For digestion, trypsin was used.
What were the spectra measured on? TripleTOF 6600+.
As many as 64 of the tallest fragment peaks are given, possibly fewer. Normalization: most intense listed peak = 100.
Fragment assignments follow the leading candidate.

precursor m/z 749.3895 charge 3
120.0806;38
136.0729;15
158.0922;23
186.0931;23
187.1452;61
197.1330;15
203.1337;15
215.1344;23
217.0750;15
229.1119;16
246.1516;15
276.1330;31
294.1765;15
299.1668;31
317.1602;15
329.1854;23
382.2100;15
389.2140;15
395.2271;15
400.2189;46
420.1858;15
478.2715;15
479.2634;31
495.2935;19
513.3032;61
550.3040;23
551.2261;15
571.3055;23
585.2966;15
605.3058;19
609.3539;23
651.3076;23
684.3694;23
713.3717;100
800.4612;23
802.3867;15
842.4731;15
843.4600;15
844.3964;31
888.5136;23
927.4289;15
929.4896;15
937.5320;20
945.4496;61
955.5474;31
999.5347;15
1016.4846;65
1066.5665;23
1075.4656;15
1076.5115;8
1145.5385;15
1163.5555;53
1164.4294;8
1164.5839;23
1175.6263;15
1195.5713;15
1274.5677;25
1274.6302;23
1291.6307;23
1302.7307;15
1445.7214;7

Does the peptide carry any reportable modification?
None.

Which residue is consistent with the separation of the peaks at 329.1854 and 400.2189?
With a residue mass of 71.0371, alanine (A) matches the gap of 71.0335.

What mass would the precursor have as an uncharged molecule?
2245.147 Da, calculated as (m/z − 1.00728) × 3.

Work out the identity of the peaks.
{"294.18": "y2+ +FK", "479.26": "y4+ +NA", "550.30": "y5+ +A", "713.37": "y6+ +Y", "844.40": "y7+ +M", "945.45": "y8+ +T", "1016.48": "y9+ +A", "1163.56": "y10+ +F", "1291.63": "y11+ +Q", "329.19": "b3+ +TLN", "400.22": "b4+ +A", "513.30": "b5+ +I", "842.47": "b8+ +LTD", "955.55": "b9+ +I", "927.43": "y8-H2O+", "1145.54": "y10-H2O+", "1274.57": "y11-NH3+", "802.39": "y14-NH3++", "382.21": "b4-H2O+", "495.29": "b5-H2O+", "609.35": "b6-NH3+", "937.53": "b9-H2O+", "1066.57": "b10-NH3+", "187.15": "a2+", "276.13": "internal QF", "420.19": "internal YANA", "120.08": "immonium F", "136.07": "immonium Y"}

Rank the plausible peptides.
TLNAILTDIQFATMYANAFK
Estimated probability: 99%

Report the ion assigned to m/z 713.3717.
The peak at m/z 713.3717 comes from y6+, that is, the last 6 residues (YANAFK), charge 1+.

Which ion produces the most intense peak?
The m/z 713.3717 peak is y6+, meaning the last 6 residues (YANAFK), charge 1+.

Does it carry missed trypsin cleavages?
Missed sites: 0.